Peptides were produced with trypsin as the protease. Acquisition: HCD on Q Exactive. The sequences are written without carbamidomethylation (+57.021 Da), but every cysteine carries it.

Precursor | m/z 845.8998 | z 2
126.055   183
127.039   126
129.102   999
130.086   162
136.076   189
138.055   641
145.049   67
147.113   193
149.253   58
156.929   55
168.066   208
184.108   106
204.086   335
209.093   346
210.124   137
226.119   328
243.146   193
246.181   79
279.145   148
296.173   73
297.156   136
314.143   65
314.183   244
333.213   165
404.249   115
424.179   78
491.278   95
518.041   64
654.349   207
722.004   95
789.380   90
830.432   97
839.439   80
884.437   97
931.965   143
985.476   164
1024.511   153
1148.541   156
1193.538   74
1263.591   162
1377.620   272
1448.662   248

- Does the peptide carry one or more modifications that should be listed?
  No, nothing to report.

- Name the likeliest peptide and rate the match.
  NKANDYTTEYSASVK
Probability: 0.99

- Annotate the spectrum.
  * 129.102 = y1-H2O
* 226.119 = b2-NH3
* 1377.620 = y12
* 1448.662 = y13
* 314.183 = b3
* 654.349 = y6
* 147.113 = y1
* 243.146 = b2
* 136.076 = immonium Y
* 333.213 = y3
* 985.476 = y9
* 130.086 = y1-NH3
* 1263.591 = y11
* 1148.541 = y10
* 297.156 = b3-NH3
* 404.249 = y4
* 884.437 = y8
* 491.278 = y5
* 246.181 = y2
* 296.173 = b3-H2O

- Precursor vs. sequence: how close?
  The deviation from the calculated m/z of 845.8996 is +0.3 ppm.

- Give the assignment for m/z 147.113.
  The signal at m/z 147.113 corresponds to y1, namely the last residue (K), charge 1+.

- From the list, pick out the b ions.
  b2 and b3.

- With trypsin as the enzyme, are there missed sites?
  Missed cleavage count: 1; located after K2.